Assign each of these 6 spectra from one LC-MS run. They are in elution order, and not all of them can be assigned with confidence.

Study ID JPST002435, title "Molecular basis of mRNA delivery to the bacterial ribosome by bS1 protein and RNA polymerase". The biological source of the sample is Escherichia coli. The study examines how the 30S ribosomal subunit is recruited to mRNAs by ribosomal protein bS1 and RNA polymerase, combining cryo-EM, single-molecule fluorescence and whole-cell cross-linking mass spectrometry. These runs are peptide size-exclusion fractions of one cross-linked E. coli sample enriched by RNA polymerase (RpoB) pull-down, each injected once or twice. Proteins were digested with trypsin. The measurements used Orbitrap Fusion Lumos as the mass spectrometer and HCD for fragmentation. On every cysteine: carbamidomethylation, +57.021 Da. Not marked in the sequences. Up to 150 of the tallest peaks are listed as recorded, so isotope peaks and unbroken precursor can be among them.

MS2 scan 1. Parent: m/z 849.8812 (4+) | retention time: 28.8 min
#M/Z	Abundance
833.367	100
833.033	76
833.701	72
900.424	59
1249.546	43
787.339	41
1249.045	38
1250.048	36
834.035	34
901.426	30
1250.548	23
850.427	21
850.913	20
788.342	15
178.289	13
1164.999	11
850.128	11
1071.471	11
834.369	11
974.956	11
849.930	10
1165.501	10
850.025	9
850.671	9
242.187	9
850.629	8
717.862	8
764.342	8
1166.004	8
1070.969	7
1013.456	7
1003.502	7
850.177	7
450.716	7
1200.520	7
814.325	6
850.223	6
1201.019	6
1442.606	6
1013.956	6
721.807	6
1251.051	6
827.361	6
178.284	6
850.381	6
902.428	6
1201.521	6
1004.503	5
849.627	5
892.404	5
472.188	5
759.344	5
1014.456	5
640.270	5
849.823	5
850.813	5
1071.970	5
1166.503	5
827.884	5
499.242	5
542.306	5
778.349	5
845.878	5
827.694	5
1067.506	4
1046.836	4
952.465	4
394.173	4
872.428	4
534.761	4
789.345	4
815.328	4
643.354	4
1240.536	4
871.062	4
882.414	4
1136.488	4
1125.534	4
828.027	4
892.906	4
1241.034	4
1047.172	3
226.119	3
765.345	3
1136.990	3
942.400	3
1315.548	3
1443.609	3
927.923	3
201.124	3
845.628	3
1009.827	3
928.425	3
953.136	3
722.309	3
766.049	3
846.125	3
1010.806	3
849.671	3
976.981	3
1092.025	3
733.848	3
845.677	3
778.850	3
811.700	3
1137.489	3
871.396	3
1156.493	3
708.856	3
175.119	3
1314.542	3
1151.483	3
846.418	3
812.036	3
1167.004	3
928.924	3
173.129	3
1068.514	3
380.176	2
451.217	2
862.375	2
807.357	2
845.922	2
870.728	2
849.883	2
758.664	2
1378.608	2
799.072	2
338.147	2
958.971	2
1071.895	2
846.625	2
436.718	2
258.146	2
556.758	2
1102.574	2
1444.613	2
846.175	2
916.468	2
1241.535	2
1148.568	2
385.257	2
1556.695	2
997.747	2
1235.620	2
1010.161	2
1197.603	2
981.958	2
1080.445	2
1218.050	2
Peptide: AHEGSTGFIPAGMDGNAEVIGAYAW(+31.99)AHEM(+15.99)SSGK [good]
Mods: dioxidation on W25 and oxidation on M29 | Chemical formula: C145H214N40O51S2 | Precursor mass error: +3.9 ppm | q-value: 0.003
Fragment annotation:
  833.367 y24+++ isotope
  833.033 y24+++
  833.701 y24+++ 2nd isotope
  900.424 b9
  1249.546 y24++ isotope
  787.339 b8
  1249.045 y24++
  1250.048 y24++ 2nd isotope
  834.035 y24+++ 3rd isotope
  901.426 b9 isotope
  1250.548 y11-CH4SO
  788.342 b8 isotope
  1164.999 y22++
  1071.471 y20++ isotope
  1165.501 y22++ isotope
  1166.004 y22++ 2nd isotope
  1070.969 y20++
  1013.456 y19++
  450.716 b9++
  1200.520 y23++
  1201.019 y23++ isotope
  1442.606 y13
  1013.956 y19++ isotope
  721.807 y13++
  902.428 b9 2nd isotope
  1201.521 y23++ 2nd isotope
  892.404 y16++
  472.188 int(PAGMD)
  759.344 a8
  1014.456 y19++ 2nd isotope
  640.270 b7
  1071.970 y20++ 2nd isotope
  1166.503 y22++ 3rd isotope
  827.884 y15++
  499.242 b10++
  778.349 y14++
  845.878 p-NH3++++ isotope
  394.173 b8++
  872.428 a9
  534.761 b11++
  789.345 b8 2nd isotope
  1240.536 y24-NH3++
  871.062 y25+++ isotope
  882.414 b9-H2O
  1136.488 y21++
  1125.534 b12
  892.906 y16++ isotope
  1241.034 y24-NH3++ isotope
  226.119 int(PAG)
  1136.990 y21++ isotope
  1315.548 y11 isotope
  1443.609 y13 isotope
  927.923 y17++
  845.628 p-NH3++++
  928.425 y17++ isotope
  722.309 y13++ isotope
  846.125 p-NH3++++ 2nd isotope
  778.850 y14++ isotope
  1137.489 y21++ 2nd isotope
  871.396 y25+++ 2nd isotope
  1156.493 y22-NH3++
  1314.542 y11
  1151.483 y10
  928.924 y17++ 2nd isotope
  451.217 b9++ isotope
  862.375 y8
  807.357 b17++
  870.728 y25+++
  849.883 p++++
  1378.608 y13-CH4SO
  338.147 b3
  1444.613 y13 2nd isotope
  1241.535 y24-NH3++ 2nd isotope
  1080.445 y9

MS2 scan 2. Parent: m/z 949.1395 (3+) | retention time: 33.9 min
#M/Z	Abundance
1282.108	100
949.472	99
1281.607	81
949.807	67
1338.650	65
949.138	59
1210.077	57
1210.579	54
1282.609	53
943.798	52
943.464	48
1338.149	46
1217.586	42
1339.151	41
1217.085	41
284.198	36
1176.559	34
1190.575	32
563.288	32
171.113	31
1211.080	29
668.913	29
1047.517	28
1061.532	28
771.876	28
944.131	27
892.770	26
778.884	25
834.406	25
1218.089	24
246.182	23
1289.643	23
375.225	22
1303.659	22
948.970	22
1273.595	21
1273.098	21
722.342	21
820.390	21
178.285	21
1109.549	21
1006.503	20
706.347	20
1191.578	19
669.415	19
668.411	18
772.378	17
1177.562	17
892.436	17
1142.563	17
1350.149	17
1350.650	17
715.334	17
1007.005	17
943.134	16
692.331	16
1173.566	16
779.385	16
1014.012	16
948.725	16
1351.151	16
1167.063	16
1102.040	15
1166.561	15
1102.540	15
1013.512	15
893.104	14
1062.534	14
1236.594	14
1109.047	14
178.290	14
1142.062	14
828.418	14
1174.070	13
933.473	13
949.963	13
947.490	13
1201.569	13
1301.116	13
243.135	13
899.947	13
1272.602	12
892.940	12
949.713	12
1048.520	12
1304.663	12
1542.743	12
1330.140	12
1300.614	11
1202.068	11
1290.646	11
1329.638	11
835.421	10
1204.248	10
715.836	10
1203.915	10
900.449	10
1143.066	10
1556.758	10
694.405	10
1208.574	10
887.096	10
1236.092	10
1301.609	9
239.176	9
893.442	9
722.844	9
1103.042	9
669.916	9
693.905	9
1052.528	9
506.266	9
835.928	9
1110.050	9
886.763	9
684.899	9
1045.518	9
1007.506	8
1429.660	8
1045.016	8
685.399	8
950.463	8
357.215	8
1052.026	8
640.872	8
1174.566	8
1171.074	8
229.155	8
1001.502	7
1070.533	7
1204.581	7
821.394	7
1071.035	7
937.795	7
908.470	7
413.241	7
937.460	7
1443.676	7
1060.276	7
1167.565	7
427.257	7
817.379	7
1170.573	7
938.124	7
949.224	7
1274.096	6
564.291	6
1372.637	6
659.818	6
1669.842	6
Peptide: AVIESENSAER(+14.02)DQLLENLQEGMEVK [speculative]; or AVIESENSAERD(+14.02)QLLENLQEGMEVK [speculative]; or AVIE(+14.02)SENSAERDQLLENLQEGMEVK [speculative]; or AVIESENSAERDQLLE(+14.02)NLQEGMEVK [speculative]
The doubt is over which residue is modified.
Fragment annotation for the leading candidate:
  1282.108 y22++ isotope
  949.472 p+++ isotope
  1281.607 y22++
  949.807 p+++ 2nd isotope
  1338.650 y23++ isotope
  949.138 p+++
  1282.609 y22++ 2nd isotope
  943.798 p-NH3+++ isotope
  943.464 p-NH3+++
  1338.149 y23++
  1217.586 y21++ isotope
  1339.151 y23++ 2nd isotope
  1217.085 y21++
  284.198 b3
  1176.559 y10
  563.288 y5
  171.113 b2
  1047.517 y9
  944.131 p-NH3+++ 2nd isotope
  892.770 y23+++ isotope
  778.884 b14++
  1218.089 y21++ 2nd isotope
  246.182 y2
  1289.643 y11
  375.225 y3
  1273.595 y22-NH3++ isotope
  1273.098 y22-NH3++
  722.342 b13++
  820.390 y7
  1109.549 y19++ isotope
  1177.562 y10 isotope
  892.436 y23+++
  1142.563 b20++ isotope
  1350.149 b24++
  1350.650 b24++ isotope
  943.134 p-H2O+++
  692.331 y6
  1173.566 y20++
  779.385 b14++ isotope
  1014.012 b18++ isotope
  1351.151 b24++ 2nd isotope
  1013.512 b18++
  893.104 y23+++ 2nd isotope
  1236.594 b22++ isotope
  1109.047 y19++
  1142.062 b20++
  1174.070 y20++ isotope
  933.473 y8
  1301.116 b23++ isotope
  243.135 int(IE)
  899.947 b16++
  1048.520 y9 isotope
  1330.140 y23-NH3++ isotope
  1300.614 b23++
  1290.646 y11 isotope
  1329.638 y23-NH3++
  835.421 b15++
  900.449 b16++ isotope
  1143.066 b20++ 2nd isotope
  1556.758 b14
  1208.574 y21-NH3++
  1236.092 b22++
  1301.609 b23++ 2nd isotope
  893.442 y23+++ 3rd isotope
  722.844 b13++ isotope
  1052.528 y18++ isotope
  506.266 y4
  835.928 b15++ isotope
  1110.050 y19++ 2nd isotope
  357.215 y3-H2O
  1052.026 y18++
  1174.566 y20++ 2nd isotope
  1171.074 b21++ isotope
  229.155 y2-NH3
  821.394 y7 isotope
  908.470 y15++
  413.241 b4
  1443.676 b13
  1170.573 b21++
  1274.096 y22-NH3++ 2nd isotope
  564.291 y5 isotope
  1669.842 b15

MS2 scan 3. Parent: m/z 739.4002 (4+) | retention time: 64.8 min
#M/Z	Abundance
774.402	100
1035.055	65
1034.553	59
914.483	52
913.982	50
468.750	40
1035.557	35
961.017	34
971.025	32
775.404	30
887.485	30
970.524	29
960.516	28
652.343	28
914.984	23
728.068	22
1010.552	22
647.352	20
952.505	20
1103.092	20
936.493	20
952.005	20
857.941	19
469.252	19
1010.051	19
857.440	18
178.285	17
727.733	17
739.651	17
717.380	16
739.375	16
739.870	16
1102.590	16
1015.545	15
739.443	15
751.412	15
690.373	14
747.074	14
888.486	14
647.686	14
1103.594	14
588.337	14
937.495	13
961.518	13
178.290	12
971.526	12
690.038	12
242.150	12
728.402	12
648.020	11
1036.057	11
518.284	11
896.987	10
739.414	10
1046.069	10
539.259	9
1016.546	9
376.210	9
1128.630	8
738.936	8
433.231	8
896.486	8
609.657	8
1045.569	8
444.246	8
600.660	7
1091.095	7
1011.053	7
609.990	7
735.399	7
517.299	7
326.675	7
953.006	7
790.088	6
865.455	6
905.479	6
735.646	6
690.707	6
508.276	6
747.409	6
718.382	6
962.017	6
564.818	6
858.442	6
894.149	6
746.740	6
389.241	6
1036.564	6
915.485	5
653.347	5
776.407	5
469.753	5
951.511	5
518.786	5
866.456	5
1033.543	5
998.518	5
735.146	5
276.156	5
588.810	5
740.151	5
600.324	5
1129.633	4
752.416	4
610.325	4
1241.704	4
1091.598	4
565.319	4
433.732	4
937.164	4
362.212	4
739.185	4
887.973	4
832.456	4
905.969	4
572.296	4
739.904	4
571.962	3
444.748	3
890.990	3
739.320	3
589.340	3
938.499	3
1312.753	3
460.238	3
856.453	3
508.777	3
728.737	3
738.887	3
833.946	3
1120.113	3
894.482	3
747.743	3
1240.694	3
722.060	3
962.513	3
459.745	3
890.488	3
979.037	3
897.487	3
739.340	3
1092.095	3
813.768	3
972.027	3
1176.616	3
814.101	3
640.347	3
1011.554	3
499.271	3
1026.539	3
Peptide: HTGSK(+27.99)LVNAVQQDVHAILQLGEAQIEK [fair]; or HTGS(+27.99)KLVNAVQQDVHAILQLGEAQIEK [speculative]
The doubt is over which residue is modified.
Fragment annotation for the leading candidate:
  774.402 y7
  1035.055 b19++ isotope
  1034.553 b19++
  914.483 b17++ isotope
  913.982 b17++
  468.750 b9++
  1035.557 b19++ 2nd isotope
  961.017 y17++ isotope
  971.025 b18++ isotope
  775.404 y7 isotope
  887.485 y8
  970.524 b18++
  960.516 y17++
  652.343 b6
  914.984 b17++ 2nd isotope
  728.068 b20+++ isotope
  1010.552 y18++ isotope
  647.352 b18+++
  952.505 y17-NH3++ isotope
  1103.092 y20++ isotope
  936.493 b9
  952.005 y17-NH3++
  857.941 b16++ isotope
  469.252 b9++ isotope
  1010.051 y18++
  857.440 b16++
  727.733 b20+++
  717.380 y6
  1102.590 y20++
  1015.545 y9
  751.412 b7
  690.373 b19+++ isotope
  747.074 b21+++ isotope
  888.486 y8 isotope
  647.686 b18+++ isotope
  1103.594 y20++ 2nd isotope
  588.337 y5
  937.495 b9 isotope
  961.518 y17++ 2nd isotope
  971.526 b18++ 2nd isotope
  690.038 b19+++
  242.150 int(LQ)
  728.402 b20+++ 2nd isotope
  648.020 b18+++ 2nd isotope
  1036.057 b19++ 3rd isotope
  518.284 b10++
  896.987 y16++ isotope
  1046.069 y19++ isotope
  539.259 b5
  1016.546 y9 isotope
  376.210 b7++
  1128.630 y10
  433.231 b8++
  896.486 y16++
  609.657 b17+++
  1045.569 y19++
  444.246 y8++
  1091.095 b20++
  1011.053 y18++ 2nd isotope
  609.990 b17+++ isotope
  735.399 y20+++
  517.299 y4
  326.675 b6++
  953.006 y17-NH3++ 2nd isotope
  865.455 b8
  690.707 b19+++ 2nd isotope
  508.276 y9++
  747.409 b21+++ 2nd isotope
  718.382 y6 isotope
  962.017 y17++ 3rd isotope
  564.818 y10++
  858.442 b16++ 2nd isotope
  746.740 b21+++
  389.241 y3
  915.485 b17++ 3rd isotope
  653.347 b6 isotope
  776.407 y7 2nd isotope
  469.753 b9++ 2nd isotope
  951.511 y17-H2O++
  518.786 b10++ isotope
  866.456 b8 isotope
  998.518 y9-NH3
  735.146 p-NH3++++
  276.156 y2
  1129.633 y10 isotope
  752.416 b7 isotope
  610.325 b17+++ 2nd isotope
  1241.704 y11
  1091.598 b20++ isotope
  565.319 y10++ isotope
  433.732 b8++ isotope
  887.973 y16-NH3++
  832.456 y15++
  572.296 b16+++ isotope
  571.962 b16+++
  444.748 y8++ isotope
  589.340 y5 isotope
  938.499 b9 2nd isotope
  1312.753 y12
  460.238 b9-NH3++
  508.777 y9++ isotope
  728.737 b20+++ 3rd isotope
  747.743 b21+++ 3rd isotope
  459.745 b9-H2O++
  897.487 y16++ 2nd isotope
  1092.095 b20++ 2nd isotope
  972.027 b18++ 3rd isotope
  1011.554 y18++ 3rd isotope
  499.271 y9-H2O++

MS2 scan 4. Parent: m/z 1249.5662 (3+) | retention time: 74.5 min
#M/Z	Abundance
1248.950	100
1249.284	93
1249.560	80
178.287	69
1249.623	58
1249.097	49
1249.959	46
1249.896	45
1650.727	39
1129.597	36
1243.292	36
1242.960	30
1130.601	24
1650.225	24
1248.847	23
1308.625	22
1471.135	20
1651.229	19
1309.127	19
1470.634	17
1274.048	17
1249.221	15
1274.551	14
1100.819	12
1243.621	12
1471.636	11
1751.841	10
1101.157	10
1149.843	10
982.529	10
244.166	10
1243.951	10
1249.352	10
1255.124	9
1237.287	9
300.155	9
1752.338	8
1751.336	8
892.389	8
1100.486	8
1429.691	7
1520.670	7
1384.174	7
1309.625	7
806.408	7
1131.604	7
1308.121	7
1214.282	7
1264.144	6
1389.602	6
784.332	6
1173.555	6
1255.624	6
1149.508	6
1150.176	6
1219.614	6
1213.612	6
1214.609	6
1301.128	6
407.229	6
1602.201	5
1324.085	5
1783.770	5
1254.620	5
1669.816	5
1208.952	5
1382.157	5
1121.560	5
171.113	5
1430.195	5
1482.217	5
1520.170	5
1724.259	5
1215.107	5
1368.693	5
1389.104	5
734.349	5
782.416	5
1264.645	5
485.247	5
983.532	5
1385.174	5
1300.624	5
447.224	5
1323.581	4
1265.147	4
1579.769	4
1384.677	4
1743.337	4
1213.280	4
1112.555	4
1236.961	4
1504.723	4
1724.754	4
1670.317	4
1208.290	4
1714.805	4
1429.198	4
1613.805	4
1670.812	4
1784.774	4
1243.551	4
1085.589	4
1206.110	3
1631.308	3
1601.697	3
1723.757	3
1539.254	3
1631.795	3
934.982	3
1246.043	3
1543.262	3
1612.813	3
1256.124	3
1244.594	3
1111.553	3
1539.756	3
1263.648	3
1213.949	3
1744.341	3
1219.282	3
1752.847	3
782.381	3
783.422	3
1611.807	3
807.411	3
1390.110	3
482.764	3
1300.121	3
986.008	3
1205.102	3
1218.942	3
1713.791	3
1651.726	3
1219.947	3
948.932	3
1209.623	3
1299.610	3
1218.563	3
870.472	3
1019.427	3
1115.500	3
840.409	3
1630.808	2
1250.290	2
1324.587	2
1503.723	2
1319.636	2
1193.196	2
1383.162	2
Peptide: GLEFPYVYMVGMEEGFLPHQSSIDEDNIDEER as its M+1 isotope [good]
Mods: none | Chemical formula: C165H241N39O57S2 | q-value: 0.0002
Fragment annotation:
  1249.560 p+++ isotope
  1249.896 p+++ 2nd isotope
  1650.727 y28++ isotope
  1650.225 y28++
  1471.135 y25++ isotope
  1651.229 y28++ 2nd isotope
  1470.634 y25++
  1274.048 y22++
  1249.221 p+++
  1274.551 y22++ isotope
  1471.636 y25++ 2nd isotope
  1149.843 y29+++ isotope
  300.155 b3
  892.389 y15++
  1520.670 y26++ isotope
  806.408 b7
  1389.602 y24++ isotope
  1149.508 y29+++
  1150.176 y29+++ 2nd isotope
  1602.201 y27++ isotope
  1324.085 y23++ isotope
  1783.770 y15
  171.113 b2
  1520.170 y26++
  1724.259 y29++ isotope
  1389.104 y24++
  447.224 b4
  1323.581 y23++
  1724.754 y29++ 2nd isotope
  1784.774 y15 isotope
  1243.551 p-NH3+++
  1601.697 y27++
  1723.757 y29++
  807.411 b7 isotope
  1390.110 y24++ 2nd isotope
  1651.726 y28++ 3rd isotope
  948.932 y16++
  1019.427 y8
  1115.500 y19++
  1324.587 y23++ 2nd isotope

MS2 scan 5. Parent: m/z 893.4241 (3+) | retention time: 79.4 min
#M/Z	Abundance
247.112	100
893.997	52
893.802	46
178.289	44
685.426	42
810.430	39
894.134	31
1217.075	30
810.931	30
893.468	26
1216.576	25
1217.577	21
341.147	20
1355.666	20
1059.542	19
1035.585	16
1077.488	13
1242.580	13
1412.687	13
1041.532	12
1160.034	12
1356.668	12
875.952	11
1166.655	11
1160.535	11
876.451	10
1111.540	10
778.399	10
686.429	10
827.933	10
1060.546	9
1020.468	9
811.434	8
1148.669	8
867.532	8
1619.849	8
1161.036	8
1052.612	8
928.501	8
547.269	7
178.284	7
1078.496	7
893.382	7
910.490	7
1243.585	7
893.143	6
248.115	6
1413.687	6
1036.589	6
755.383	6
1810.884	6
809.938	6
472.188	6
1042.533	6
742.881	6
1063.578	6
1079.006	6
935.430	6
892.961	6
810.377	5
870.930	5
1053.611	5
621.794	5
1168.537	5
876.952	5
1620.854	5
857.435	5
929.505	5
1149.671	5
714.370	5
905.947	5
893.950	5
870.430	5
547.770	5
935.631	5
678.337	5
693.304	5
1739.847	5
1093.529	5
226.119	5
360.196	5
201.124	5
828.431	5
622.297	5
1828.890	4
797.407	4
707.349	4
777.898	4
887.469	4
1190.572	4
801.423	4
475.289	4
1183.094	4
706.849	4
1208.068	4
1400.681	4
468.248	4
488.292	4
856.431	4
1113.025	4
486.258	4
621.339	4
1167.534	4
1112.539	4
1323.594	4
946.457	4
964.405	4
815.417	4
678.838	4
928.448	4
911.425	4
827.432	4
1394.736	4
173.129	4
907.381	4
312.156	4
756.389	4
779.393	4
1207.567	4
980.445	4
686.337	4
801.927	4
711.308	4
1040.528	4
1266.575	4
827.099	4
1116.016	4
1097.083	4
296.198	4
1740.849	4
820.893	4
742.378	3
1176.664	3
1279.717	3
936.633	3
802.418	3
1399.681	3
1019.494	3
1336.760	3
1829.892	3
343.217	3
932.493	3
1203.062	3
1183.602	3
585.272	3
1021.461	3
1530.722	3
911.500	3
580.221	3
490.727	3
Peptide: HSTGGVGDVTSLMLGPMVAACGGYIPM [firm]
Mods: only the fixed ones | Chemical formula: C114H184N30O36S4 | Precursor mass error: +4.9 ppm | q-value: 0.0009
Fragment annotation:
  247.112 y2
  1217.075 b25++ isotope
  1216.576 b25++
  1217.577 b25++ 2nd isotope
  1355.666 b14
  1242.580 b13
  1412.687 b15
  1160.034 b24++
  1356.668 b14 isotope
  1160.535 b24++ isotope
  1111.540 b12
  1161.036 b24++ 2nd isotope
  547.269 b12-H2O++
  1243.585 b13 isotope
  248.115 y2 isotope
  1413.687 b15 isotope
  1810.884 b19
  810.377 b9
  870.930 b18++ isotope
  621.794 b13++
  905.947 b19++
  870.430 b18++
  547.770 b12-H2O++ isotope
  678.337 b14++
  1739.847 b18
  1093.529 b12-H2O
  360.196 y3
  622.297 b13++ isotope
  707.349 b15++ isotope
  706.849 b15++
  1208.068 b25-H2O++ isotope
  1112.539 b12 isotope
  1323.594 y13
  678.838 b14++ isotope
  911.425 b10
  1207.567 b25-H2O++
  980.445 b11-H2O
  711.308 b8
  1266.575 y12
  1740.849 b18 isotope
  820.893 b17++
  490.727 b11-H2O++

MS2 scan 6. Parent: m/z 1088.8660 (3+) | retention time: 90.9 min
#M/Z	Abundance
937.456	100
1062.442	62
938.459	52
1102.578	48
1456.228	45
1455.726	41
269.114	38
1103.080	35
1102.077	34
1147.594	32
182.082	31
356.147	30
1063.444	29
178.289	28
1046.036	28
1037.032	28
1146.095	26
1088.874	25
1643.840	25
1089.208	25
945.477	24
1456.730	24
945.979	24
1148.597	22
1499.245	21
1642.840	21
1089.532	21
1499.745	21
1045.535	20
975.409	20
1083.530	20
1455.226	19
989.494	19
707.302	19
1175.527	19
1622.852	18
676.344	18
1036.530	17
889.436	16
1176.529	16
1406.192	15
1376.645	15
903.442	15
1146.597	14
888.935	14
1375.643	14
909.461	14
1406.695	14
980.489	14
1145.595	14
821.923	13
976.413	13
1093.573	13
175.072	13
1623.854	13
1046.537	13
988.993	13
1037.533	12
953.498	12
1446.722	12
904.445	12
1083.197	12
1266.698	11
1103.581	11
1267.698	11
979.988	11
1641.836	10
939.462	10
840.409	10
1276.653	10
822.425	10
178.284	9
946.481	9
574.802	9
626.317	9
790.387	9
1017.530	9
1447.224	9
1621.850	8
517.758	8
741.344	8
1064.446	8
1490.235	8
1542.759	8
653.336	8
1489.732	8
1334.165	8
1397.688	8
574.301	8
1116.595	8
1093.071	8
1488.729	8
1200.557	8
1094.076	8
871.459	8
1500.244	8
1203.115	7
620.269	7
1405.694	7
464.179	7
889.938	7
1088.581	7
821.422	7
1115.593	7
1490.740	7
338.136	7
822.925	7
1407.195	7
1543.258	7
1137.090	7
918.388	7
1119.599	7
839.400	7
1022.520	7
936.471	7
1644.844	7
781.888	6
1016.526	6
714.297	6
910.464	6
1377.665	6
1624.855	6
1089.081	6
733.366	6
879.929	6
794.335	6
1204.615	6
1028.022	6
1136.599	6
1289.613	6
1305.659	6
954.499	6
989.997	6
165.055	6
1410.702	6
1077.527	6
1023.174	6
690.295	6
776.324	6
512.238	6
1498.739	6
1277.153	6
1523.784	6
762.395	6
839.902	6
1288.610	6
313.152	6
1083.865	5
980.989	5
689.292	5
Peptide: GRYEGIGGFPIGTQEDVLSLISGGFDSGVSSY [firm]
Mods: none | Chemical formula: C145H218N36O50 | Precursor mass error: +4.3 ppm | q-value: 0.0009
Fragment annotation:
  937.456 b9
  1062.442 y11
  938.459 b9 isotope
  1102.578 b21++ isotope
  1456.228 b29++ 2nd isotope
  1455.726 b29++ isotope
  269.114 y2
  1103.080 b21++ 2nd isotope
  1102.077 b21++
  1147.594 b11
  182.082 y1
  356.147 y3
  1063.444 y11 isotope
  1046.036 b20++ isotope
  1037.032 b20-H2O++ isotope
  1146.095 b22++ isotope
  945.477 b18++
  1456.730 b29++ 3rd isotope
  945.979 b18++ isotope
  1148.597 b11 isotope
  1045.535 b20++
  975.409 y10
  1083.530 p-NH3+++ isotope
  1455.226 b29++
  989.494 b19++ isotope
  1175.527 y12
  676.344 b6
  1036.530 b20-H2O++
  889.436 b17++ isotope
  1176.529 y12 isotope
  1406.192 b28++ isotope
  1376.645 y14 isotope
  1146.597 b22++ 2nd isotope
  888.935 b17++
  1375.643 y14
  909.461 a9
  1406.695 b28++ 2nd isotope
  980.489 b19-H2O++ isotope
  1145.595 b22++
  976.413 y10 isotope
  1093.573 b21-NH3++
  175.072 int(SS)
  1046.537 b20++ 2nd isotope
  988.993 b19++
  1037.533 b20-H2O++ 2nd isotope
  1446.722 b29-NH3++
  1083.197 p-NH3+++
  1103.581 b21++ 3rd isotope
  979.988 b19-H2O++
  939.462 b9 2nd isotope
  840.409 b16++ 2nd isotope
  946.481 b18++ 2nd isotope
  574.802 b11++ isotope
  626.317 int(PIGTQE)
  790.387 b8
  1447.224 b29-NH3++ isotope
  517.758 b10++
  1064.446 y11 2nd isotope
  1490.235 b30-H2O++ isotope
  653.336 b13++
  1489.732 b30-H2O++
  574.301 b11++
  1093.071 b21-H2O++
  1488.729 y15
  1094.076 b21-NH3++ isotope
  1405.694 b28++
  889.938 b17++ 2nd isotope
  1490.740 b30-H2O++ 2nd isotope
  338.136 y3-H2O
  1407.195 b28++ 3rd isotope
  918.388 y9
  1119.599 a11
  839.400 b16++
  936.471 b18-H2O++
  781.888 b15++
  714.297 y7
  910.464 a9 isotope
  733.366 b7
  879.929 b17-H2O++
  1204.615 b12
  1136.599 b22-H2O++
  1289.613 y13 isotope
  1305.659 b13
  989.997 b19++ 2nd isotope
  512.238 y5
  1498.739 b30++
  762.395 a8
  839.902 b16++ isotope
  1288.610 y13
  1083.865 p-NH3+++ 2nd isotope
  980.989 b19-H2O++ 2nd isotope